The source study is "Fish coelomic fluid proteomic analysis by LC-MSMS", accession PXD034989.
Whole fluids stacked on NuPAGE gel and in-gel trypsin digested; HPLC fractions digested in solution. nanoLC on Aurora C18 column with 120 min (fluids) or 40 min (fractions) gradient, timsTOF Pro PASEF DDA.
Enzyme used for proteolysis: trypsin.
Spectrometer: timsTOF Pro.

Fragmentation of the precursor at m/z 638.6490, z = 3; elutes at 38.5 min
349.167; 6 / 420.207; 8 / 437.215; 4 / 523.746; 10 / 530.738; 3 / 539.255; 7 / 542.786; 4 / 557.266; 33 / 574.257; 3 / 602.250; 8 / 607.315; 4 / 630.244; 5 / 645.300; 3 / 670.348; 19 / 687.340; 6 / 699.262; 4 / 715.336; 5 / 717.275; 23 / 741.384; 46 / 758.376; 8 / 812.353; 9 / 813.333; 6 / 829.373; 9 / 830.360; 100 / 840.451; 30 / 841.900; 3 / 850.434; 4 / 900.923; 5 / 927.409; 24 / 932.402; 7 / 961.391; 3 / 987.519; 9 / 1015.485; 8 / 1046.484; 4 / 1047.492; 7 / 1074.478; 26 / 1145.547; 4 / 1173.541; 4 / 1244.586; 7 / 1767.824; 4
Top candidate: ISNRDEDPFVAIHADSK
Certainty: secure
Molecular formula: C82H128N24O29
Explained intensity: 77%
Bonds covered: 11 of 16
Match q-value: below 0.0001
Protein: Alpha-amylase (amy2a, A0A8C9YQW6)
Location: 512-528
Neutral mass: 1912.925 Da
What each peak is:
m/z 349.167: y3
m/z 420.207: y4
m/z 557.266: y5
m/z 670.348: y6
m/z 741.384: y7
m/z 840.451: y8
m/z 987.519: y9
m/z 542.786: y10++
m/z 900.923: y16++
m/z 715.336: b6
m/z 830.360: b7
m/z 927.409: b8
m/z 1074.478: b9
m/z 1173.541: b10
m/z 1244.586: b11
m/z 1767.824: b16
m/z 539.255: y5-H2O
m/z 812.353: b7-H2O
m/z 813.333: b7-NH3
m/z 687.340: a6
m/z 1046.484: a9
m/z 1145.547: a10
m/z 437.215: internal IHAD